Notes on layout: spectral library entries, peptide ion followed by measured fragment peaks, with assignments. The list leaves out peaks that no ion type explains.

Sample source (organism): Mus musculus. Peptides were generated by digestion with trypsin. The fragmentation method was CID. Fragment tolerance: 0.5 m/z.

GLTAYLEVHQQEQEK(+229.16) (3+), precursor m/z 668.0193
376.26	482 <y1+>
445.86	101 <y5++>
505.26	327 <y2+>
578.48	389 <y7++>
601.27	169 <b6-H2O+>
611.61	407 <y13+++ or b11-H2O++>
619.15	307 <b6+>
620.99	319 <b11++>
628.08	415 <y8++>
633.14	999 <y3+>
662.22	828 <precursor-H2O+++>
685.30	319 <b12++>
692.61	450 <y9++>
749.07	758 <y10++>
762.47	224 <y4+>
814.19	845 <b14++>
830.71	653 <y11++>
847.28	214 <b8+>
865.72	98 <y12++>
ID confidence: secure, 99%